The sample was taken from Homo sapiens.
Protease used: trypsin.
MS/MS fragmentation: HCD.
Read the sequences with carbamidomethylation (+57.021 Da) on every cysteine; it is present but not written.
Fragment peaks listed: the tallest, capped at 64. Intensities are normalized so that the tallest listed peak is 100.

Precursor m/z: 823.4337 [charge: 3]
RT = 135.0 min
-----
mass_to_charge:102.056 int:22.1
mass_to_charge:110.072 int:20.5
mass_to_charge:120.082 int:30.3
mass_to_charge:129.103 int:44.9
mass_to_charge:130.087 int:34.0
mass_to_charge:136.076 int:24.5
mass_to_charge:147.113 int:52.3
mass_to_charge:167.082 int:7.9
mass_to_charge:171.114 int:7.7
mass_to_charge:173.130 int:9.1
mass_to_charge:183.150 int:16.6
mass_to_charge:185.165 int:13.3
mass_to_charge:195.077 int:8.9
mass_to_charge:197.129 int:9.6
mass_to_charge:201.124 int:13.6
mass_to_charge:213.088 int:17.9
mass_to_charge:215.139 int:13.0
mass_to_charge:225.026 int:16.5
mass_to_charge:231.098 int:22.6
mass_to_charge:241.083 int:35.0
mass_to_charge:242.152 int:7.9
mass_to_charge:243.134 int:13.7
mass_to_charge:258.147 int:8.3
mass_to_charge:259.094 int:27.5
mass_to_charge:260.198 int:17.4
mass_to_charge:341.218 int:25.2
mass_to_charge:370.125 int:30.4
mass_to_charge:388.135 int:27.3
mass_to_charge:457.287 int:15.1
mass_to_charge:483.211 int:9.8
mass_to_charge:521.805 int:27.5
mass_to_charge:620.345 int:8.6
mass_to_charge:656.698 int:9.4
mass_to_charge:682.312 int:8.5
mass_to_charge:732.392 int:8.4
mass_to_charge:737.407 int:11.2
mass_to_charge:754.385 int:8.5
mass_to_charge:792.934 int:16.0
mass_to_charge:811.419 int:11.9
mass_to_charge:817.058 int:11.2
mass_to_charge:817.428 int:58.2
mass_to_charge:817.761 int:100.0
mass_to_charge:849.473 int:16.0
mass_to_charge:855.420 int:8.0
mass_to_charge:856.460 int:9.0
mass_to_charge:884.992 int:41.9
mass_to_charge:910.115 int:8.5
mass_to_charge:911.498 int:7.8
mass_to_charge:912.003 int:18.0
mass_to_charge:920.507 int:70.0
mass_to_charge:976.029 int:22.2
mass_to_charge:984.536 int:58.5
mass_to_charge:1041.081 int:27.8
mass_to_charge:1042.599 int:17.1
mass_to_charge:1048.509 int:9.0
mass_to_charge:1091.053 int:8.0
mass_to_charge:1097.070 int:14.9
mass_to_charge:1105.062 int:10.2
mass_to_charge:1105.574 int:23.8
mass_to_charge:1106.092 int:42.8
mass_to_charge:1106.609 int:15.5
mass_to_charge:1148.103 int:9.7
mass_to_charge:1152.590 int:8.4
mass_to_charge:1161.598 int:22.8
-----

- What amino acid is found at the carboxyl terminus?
  Residue: lysine (K).

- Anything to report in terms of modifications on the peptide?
  Modifications to report: none.

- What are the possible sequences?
  EEELQAALARAEDEGGARAQLLK
Estimated confidence: 99%

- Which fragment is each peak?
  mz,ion
147.113,y1
260.198,y2
457.287,y9++
1042.599,y10
521.805,y10++
792.934,y15++
849.473,y16++
884.992,y17++
920.507,y18++
984.536,y19++
1041.081,y20++
737.407,y21+++
259.094,b2
388.135,b3
1048.509,b20++
1105.062,b21++
1161.598,b22++
129.103,y1-H2O
130.087,y1-NH3
911.498,y18-H2O++
912.003,y18-NH3++
976.029,y19-NH3++
241.083,b2-H2O
370.125,b3-H2O
483.211,b4-H2O
682.312,b6-H2O
1152.590,b22-H2O++
102.056,a1
231.098,a2
817.428,precursor-H2O+++
817.761,precursor-NH3+++
215.139,EL-CO internal
242.152,LQ internal
243.134,EL internal